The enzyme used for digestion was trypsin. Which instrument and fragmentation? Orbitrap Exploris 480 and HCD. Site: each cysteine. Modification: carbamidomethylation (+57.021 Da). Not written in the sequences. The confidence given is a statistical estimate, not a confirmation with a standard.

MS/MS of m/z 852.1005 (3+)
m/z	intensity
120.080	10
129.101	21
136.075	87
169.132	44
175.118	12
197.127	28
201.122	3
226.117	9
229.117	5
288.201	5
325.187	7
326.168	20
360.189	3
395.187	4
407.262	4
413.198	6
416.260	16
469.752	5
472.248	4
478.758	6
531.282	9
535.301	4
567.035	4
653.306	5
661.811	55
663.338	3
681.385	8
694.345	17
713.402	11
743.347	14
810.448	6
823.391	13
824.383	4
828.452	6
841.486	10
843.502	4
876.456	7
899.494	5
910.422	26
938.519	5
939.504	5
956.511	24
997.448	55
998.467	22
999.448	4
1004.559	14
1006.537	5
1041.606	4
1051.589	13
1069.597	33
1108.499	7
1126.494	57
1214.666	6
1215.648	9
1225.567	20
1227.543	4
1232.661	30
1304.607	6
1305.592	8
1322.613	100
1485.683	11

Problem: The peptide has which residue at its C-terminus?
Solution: Arginine, written R.

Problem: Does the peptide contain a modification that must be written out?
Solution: None to report.

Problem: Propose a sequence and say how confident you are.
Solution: EVKPQVFAGLYPVESSEYDQLR - secure, 99%

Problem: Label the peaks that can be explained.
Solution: {"imm F": 120.080, "imm Y": 136.075, "internal-PV-CO": 169.132, "y1": 175.118, "internal-PV": 197.127, "a2": 201.122, "internal-PQ": 226.117, "b2": 229.117, "y2": 288.201, "internal-PQV": 325.187, "internal-PVE": 326.168, "internal-YPV": 360.189, "internal-PVES": 413.198, "y3": 416.260, "b9-H2O²⁺": 469.752, "b9²⁺": 478.758, "y4": 531.282, "b10²⁺": 535.301, "y11-NH3²⁺": 653.306, "y11²⁺": 661.811, "b6": 681.385, "y5": 694.345, "y12²⁺": 743.347, "b7-H2O": 810.448, "y6": 823.391, "b7": 828.452, "b8": 899.494, "y7": 910.422, "b9": 956.511, "y8": 997.448, "a10": 1041.606, "b10-H2O": 1051.589, "b10": 1069.597, "y9-H2O": 1108.499, "y9": 1126.494, "b11-H2O": 1214.666, "b11-NH3": 1215.648, "y10": 1225.567, "b11": 1232.661, "y11-H2O": 1304.607, "y11-NH3": 1305.592, "y11": 1322.613, "y12": 1485.683}